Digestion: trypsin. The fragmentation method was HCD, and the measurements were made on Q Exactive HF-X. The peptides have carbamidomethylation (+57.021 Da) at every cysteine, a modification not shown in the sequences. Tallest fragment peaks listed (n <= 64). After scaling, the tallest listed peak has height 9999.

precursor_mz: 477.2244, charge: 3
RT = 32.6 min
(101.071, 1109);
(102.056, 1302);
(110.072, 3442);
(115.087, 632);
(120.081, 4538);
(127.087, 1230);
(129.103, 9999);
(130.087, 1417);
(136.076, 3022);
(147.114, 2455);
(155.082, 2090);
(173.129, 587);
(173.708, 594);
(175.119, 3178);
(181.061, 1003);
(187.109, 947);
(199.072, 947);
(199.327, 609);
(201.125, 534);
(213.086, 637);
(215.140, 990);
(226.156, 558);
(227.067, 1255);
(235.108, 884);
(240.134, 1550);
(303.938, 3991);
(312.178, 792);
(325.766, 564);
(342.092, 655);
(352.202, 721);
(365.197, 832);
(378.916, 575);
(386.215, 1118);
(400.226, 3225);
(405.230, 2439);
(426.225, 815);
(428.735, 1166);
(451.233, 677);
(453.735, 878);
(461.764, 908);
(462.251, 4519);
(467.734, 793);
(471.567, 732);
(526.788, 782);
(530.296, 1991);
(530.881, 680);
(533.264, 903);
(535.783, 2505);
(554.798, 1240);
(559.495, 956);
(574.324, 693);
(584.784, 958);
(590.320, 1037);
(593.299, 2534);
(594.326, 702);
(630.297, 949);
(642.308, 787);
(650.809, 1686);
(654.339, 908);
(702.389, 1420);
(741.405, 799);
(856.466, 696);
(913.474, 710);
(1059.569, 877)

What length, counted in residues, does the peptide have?
11 residues.

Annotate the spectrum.
m/z 175.119: y(1)
m/z 312.178: y(2)
m/z 426.225: y(3)
m/z 405.230: y(6)(2+)
m/z 462.251: y(7)(2+)
m/z 535.783: y(8)(2+)
m/z 593.299: y(9)(2+)
m/z 650.809: y(10)(2+)
m/z 453.735: y(7)-17(2+)
m/z 584.784: y(9)-17(2+)
m/z 642.308: y(10)-17(2+)
m/z 227.067: b(2)-18
m/z 342.092: b(3)-18
m/z 102.056: a(1)
m/z 365.197: internal-LNH
m/z 110.072: H immonium
m/z 120.081: F immonium

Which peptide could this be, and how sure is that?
{"EDDFNNRLNHR": "99%"}

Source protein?
Mitochondrial disaggregase (Clpb, Q60649), residues 221 to 231.

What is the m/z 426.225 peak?
You are looking at y(3) at m/z 426.225, which corresponds to the last 3 residues (NHR), charge 1+.